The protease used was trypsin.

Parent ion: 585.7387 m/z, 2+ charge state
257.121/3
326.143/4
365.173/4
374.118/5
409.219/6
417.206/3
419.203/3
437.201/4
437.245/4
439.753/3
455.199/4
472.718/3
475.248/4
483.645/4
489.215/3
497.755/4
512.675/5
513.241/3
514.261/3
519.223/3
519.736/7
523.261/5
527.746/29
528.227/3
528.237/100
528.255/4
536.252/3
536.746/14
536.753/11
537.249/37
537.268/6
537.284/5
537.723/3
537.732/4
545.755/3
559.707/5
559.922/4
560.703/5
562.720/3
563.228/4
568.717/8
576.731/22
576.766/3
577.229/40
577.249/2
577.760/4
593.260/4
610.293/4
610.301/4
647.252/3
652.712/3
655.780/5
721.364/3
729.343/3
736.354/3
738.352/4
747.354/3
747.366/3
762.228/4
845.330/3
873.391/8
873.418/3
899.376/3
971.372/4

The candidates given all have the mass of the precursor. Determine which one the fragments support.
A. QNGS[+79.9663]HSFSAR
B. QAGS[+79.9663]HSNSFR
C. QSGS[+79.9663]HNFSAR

B. Tally of matched b and y ions: 0 for A, 6 for B and 0 for C.

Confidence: very high
Annotated peaks: 577.229 prec-NH3++, 576.731 prec-H2O++, 536.753 prec-H3PO4++, 873.391 y8-H3PO4, 409.219 y3, 523.261 y4, 437.201 y8-H3PO4++, 326.143 b4-H3PO4, 971.372 y8, 610.293 y5, 365.173 y6-H2O++, 472.718 y9-H3PO4++, 747.354 y6, 257.121 b3, 729.343 y6-H2O